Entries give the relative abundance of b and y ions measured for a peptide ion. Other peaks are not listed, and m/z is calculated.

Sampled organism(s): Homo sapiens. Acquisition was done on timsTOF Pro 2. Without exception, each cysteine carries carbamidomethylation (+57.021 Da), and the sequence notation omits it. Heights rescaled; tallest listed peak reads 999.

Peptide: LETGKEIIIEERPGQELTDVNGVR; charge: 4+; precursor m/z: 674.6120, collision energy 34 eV
243.134   206 [b2] | 445.252   397 [y4]
529.298   514 [b5] | 544.320   676 [y5]
658.341   147 [b6] | 659.347   206 [y6]
760.395   514 [y7] | 771.425   162 [b7]
785.403   632 [y14++] | 906.466   176 [y16++]
911.981   573 [b16++] | 997.593   999 [b9]
1019.047   206 [b18++]

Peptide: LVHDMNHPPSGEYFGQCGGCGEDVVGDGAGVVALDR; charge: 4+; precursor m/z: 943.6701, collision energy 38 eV
290.146   383 [y2] | 336.706   336 [y6++]
350.219   290 [b3] | 403.230   121 [y3]
424.198   551 [b7++] | 465.246   719 [b4]
474.267   383 [y4] | 515.270   458 [y11++]
564.766   383 [b10++] | 564.804   747 [y12++]
573.336   756 [y5] | 614.338   607 [y13++]
657.798   252 [b12++] | 672.404   233 [y6]
729.425   840 [y7] | 739.330   448 [b13++]
800.462   280 [y8] | 841.375   738 [b15++]
847.388   112 [b7] | 857.484   635 [y9]
905.404   383 [b16++] | 944.441   476 [b8]
972.511   532 [y10] | 985.420   224 [b17++]
1013.930   196 [b18++] | 1029.532   607 [y11]
1041.493   196 [b9] | 1042.441   243 [b19++]
1074.476   336 [y22++] | 1122.456   523 [b20++]
1128.601   738 [y12] | 1185.547   373 [b11]
1215.488   448 [b22++] | 1227.669   103 [y13]
1273.002   93 [b23++] | 1322.536   999 [b24++]
1372.070   411 [b25++] | 1477.653   345 [b13]
1486.605   420 [b28++] | 1522.124   383 [b29++]
1550.635   205 [b30++] | 1600.169   271 [b31++]
1624.721   205 [b14]

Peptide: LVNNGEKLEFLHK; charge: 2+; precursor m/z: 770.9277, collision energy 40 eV
284.172   67 [y2] | 327.203   74 [b3]
397.256   999 [y3] | 544.324   288 [y4]
627.310   343 [b6] | 673.367   165 [y5]
786.451   159 [y6] | 914.546   61 [y7]
997.531   190 [b9] | 1043.588   270 [y8]
1100.610   92 [y9] | 1144.600   429 [b10]
1214.653   80 [y10] | 1257.684   74 [b11]
1328.696   165 [y11] | 1394.743   147 [b12]

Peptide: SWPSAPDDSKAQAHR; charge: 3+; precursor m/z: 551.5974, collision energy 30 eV
274.119   245 [b2] | 312.178   122 [y2]
383.215   221 [y3] | 399.222   257 [y7++]
456.736   170 [y8++] | 511.274   545 [y4]
514.249   300 [y9++] | 562.776   999 [y10++]
582.311   415 [y5] | 598.294   292 [y11++]
641.810   340 [y12++] | 690.337   505 [y13++]
710.406   138 [y6] | 797.438   201 [y7]
912.465   130 [y8] | 1027.492   312 [y9]
1124.544   434 [y10] | 1195.581   118 [y11]
1282.613   269 [y12]

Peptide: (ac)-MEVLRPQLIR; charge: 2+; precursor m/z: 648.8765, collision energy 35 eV
303.101   714 [b2] | 401.287   238 [y3]
402.169   447 [b3] | 515.253   276 [b4]
529.346   219 [y4] | 626.398   999 [y5]
671.354   466 [b5] | 782.500   219 [y6]
896.466   542 [b7] | 994.652   295 [y8]
1009.550   105 [b8] | 1122.634   133 [b9]

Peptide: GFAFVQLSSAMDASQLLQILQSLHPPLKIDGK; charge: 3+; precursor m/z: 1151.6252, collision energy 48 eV
276.134   921 [b3] | 423.203   390 [b4]
560.340   999 [y5] | 763.414   156 [b7]
1223.180   203 [y22++] | 1345.731   172 [y25++]
1466.302   328 [y27++]

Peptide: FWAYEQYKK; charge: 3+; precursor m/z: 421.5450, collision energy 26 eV
275.208   984 [y2] | 405.192   147 [b3]
429.721   147 [y6++] | 438.271   367 [y3]
566.330   881 [y4] | 695.372   823 [y5]
697.298   764 [b5] | 858.436   426 [y6]
929.473   999 [y7]

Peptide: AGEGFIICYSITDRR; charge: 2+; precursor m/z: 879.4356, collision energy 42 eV
258.108   637 [b3] | 331.220   172 [y2]
446.247   586 [y3] | 462.198   500 [b5]
547.295   620 [y4] | 575.282   465 [b6]
688.366   999 [b7] | 848.397   413 [b8]
910.474   190 [y7] | 1070.505   448 [y8]
1296.673   740 [y10] | 1427.651   586 [b13]
1583.752   396 [b14]